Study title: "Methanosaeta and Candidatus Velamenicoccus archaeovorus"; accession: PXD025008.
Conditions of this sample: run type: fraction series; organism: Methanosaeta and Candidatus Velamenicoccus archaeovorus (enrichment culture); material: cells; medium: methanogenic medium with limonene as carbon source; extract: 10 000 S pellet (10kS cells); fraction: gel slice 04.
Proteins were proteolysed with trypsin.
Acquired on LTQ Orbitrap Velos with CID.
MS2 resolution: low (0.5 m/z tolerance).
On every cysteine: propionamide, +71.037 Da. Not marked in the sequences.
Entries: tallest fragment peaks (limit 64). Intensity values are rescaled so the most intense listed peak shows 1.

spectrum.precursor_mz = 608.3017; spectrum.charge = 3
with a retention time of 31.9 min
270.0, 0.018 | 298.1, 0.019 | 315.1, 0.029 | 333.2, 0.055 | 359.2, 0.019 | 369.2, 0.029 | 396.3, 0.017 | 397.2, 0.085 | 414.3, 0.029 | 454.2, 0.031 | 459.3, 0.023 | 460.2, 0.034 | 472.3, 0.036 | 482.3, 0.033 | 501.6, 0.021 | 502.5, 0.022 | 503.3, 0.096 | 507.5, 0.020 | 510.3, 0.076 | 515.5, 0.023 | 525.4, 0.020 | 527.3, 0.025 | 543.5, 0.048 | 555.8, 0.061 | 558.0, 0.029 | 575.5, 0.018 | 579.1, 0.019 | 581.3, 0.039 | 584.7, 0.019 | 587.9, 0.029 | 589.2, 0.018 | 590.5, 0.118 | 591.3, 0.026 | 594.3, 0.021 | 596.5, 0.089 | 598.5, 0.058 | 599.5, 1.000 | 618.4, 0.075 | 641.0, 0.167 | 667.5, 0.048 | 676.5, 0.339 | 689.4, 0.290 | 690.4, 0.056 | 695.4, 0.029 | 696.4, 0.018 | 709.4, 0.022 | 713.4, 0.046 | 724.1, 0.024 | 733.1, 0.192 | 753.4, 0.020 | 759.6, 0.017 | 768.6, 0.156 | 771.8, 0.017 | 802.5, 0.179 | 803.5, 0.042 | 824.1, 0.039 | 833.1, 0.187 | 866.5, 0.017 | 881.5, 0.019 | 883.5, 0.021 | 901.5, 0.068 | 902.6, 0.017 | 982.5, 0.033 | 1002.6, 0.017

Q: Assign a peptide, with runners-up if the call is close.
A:
  ASEALAAVKGDTDMSGATK	secure, 99%

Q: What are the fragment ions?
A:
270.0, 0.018 ? | 298.1, 0.019 ? | 315.1, 0.029 ? | 333.2, 0.055 ? | 359.2, 0.019 ? | 369.2, 0.029 ? | 396.3, 0.017 ? | 397.2, 0.085 ? | 414.3, 0.029 ? | 454.2, 0.031 ? | 459.3, 0.023 ? | 460.2, 0.034 ? | 472.3, 0.036 b5 | 482.3, 0.033 ? | 501.6, 0.021 ? | 502.5, 0.022 ? | 503.3, 0.096 ? | 507.5, 0.020 ? | 510.3, 0.076 ? | 515.5, 0.023 ? | 525.4, 0.020 ? | 527.3, 0.025 ? | 543.5, 0.048 b6 | 555.8, 0.061 ? | 558.0, 0.029 b12^2+ | 575.5, 0.018 ? | 579.1, 0.019 ? | 581.3, 0.039 ? | 584.7, 0.019 ? | 587.9, 0.029 ? | 589.2, 0.018 ? | 590.5, 0.118 ? | 591.3, 0.026 ? | 594.3, 0.021 y6 | 596.5, 0.089 y12-H2O^2+ or b7-H2O | 598.5, 0.058 ? | 599.5, 1.000 ? | 618.4, 0.075 ? | 641.0, 0.167 y13^2+ | 667.5, 0.048 ? | 676.5, 0.339 y14^2+ | 689.4, 0.290 ? | 690.4, 0.056 ? | 695.4, 0.029 b8-H2O | 696.4, 0.018 ? | 709.4, 0.022 y7 | 713.4, 0.046 b8 | 724.1, 0.024 ? | 733.1, 0.192 y15^2+ | 753.4, 0.020 ? | 759.6, 0.017 ? | 768.6, 0.156 y16^2+ | 771.8, 0.017 ? | 802.5, 0.179 ? | 803.5, 0.042 ? | 824.1, 0.039 ? | 833.1, 0.187 y17^2+ | 866.5, 0.017 ? | 881.5, 0.019 ? | 883.5, 0.021 ? | 901.5, 0.068 ? | 902.6, 0.017 ? | 982.5, 0.033 y10 | 1002.6, 0.017 ?

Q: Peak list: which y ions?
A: y6, y7, y10, y13, y14, y15, y16 and y17.

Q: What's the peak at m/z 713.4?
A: m/z 713.4 is due to b8, that is, the first 8 residues (ASEALAAV), charge 1+.

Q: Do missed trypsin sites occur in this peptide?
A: 1, after K9.

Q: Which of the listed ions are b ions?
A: b5, b6, b8 and b12.